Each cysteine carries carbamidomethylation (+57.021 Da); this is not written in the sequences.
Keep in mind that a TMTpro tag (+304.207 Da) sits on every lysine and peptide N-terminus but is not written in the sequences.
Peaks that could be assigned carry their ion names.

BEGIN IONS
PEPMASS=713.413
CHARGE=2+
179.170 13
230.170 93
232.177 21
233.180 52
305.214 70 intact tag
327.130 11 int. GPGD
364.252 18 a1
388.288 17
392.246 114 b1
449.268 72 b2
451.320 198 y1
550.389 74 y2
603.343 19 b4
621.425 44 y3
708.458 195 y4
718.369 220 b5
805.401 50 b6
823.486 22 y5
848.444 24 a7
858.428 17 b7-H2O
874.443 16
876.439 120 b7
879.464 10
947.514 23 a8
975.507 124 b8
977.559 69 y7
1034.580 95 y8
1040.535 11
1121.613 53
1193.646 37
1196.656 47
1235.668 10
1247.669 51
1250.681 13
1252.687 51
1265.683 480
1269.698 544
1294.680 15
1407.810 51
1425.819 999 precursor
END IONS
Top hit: SGPGDSAVK
Conf.: 0.99
Mods: only the fixed ones
Molecular formula: C49[13C]14H106N12[15N]4O20
Monoisotopic mass: 1424.8120 Da
Share of listed intensity explained: 62%
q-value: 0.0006
Precursor neutral mass: 1424.811 Da

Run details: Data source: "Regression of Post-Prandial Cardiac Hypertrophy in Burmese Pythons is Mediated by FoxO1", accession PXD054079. Derived from Python bivittatus. Sample conditions: material: heart ventricle tissue; mixed: pooled feeding timepoints (TMT multiplex). Enzyme: trypsin. The instrument in this experiment was Q Exactive HF-X. The peak lists were processed by MaxQuant, which moves fragments of known charge to their 1+ m/z.